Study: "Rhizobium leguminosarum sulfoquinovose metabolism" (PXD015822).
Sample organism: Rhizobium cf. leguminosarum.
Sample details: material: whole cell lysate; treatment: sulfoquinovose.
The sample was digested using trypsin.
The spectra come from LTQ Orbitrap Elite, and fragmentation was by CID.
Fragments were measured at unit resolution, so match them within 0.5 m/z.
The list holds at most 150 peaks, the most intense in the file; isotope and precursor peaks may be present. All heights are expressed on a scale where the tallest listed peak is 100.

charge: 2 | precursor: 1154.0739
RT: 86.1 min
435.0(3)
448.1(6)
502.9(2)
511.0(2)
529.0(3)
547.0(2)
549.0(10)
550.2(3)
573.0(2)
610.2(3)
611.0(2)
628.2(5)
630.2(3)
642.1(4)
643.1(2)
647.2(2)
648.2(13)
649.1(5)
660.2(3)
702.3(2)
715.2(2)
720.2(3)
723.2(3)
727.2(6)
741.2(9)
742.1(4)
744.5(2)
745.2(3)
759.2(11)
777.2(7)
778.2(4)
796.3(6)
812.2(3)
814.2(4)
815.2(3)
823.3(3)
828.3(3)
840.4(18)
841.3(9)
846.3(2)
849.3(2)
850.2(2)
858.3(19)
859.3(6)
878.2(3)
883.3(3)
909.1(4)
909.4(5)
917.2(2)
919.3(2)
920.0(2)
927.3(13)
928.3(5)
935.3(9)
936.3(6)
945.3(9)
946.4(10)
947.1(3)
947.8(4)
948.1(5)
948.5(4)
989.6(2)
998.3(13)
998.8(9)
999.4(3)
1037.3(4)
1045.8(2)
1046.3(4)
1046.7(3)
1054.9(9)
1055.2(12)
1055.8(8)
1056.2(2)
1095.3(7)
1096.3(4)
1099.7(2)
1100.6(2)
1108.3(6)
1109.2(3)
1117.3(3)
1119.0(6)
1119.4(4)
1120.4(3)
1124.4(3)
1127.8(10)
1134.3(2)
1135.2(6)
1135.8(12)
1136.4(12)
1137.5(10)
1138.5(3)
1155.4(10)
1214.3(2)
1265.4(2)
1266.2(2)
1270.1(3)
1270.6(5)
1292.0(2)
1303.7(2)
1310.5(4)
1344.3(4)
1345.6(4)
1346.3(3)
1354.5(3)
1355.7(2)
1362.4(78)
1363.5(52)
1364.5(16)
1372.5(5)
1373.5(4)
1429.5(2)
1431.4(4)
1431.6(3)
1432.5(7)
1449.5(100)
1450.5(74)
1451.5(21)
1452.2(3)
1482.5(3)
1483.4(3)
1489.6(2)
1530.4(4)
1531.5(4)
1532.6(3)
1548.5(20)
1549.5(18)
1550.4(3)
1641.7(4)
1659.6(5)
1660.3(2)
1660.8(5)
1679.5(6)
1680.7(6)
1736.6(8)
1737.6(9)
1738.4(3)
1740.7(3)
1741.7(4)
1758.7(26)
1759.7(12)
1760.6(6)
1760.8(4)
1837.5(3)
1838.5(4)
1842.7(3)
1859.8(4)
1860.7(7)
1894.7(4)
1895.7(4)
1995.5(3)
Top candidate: VVITGTGMVSPLGC[Carbamidomethyl]GTEVTWSR
Reliability: near certain, 99%
Modified residues: carbamidomethylation on C14
Monoisotopic mass: 2306.1399 Da
Matched intensity: 60%
Cleavages seen: 16 of 21
Observed mass: 2306.133 Da
Order not shown by the fragments: G5-T6, L12-G13, W20-R22
Ion assignments: y13 = 1449.5 | y12 = 1362.4 | y13 isotope = 1450.5 | y12 isotope = 1363.5 | b18 = 1758.7 | y14 = 1548.5 | b9 = 858.3 | y14 isotope = 1549.5 | b9-H2O or y15++ = 840.4 | b10-H2O = 927.3 | y19++ = 998.3 | y5 = 648.2 | y20++ = 1055.2 | b18 isotope = 1759.7 | b8 = 759.2 | y4 = 549.0 | b8-H2O = 741.2 | b10 = 945.3 | y8 = 935.3 | y16 isotope = 1737.6 | y16 = 1736.6 | y9 = 1095.3 | y6 = 777.2 | b9 isotope = 859.3 | y8 isotope = 936.3 | y3 = 448.1 | b10-H2O isotope = 928.3 | b17 = 1659.6 | b14 = 1372.5 | b7 = 628.2 | y5 isotope = 649.1 | y9 isotope = 1096.3 | y18 = 1894.7 | y18 isotope = 1895.7 | b14 isotope = 1373.5 | b8-H2O isotope = 742.1 | b19 = 1859.8 | y14-NH3 = 1531.5 | y6 isotope = 778.2 | y7 = 878.2 | b14-H2O = 1354.5 | b7-H2O = 610.2 | y4 isotope = 550.2 | b18-H2O = 1740.7 | y5-H2O = 630.2 | y14-NH3 isotope = 1532.6 | b14-H2O isotope = 1355.7 | y10-H2O = 1134.3 | y11 = 1265.4 | y11 isotope = 1266.2 | b15 = 1429.5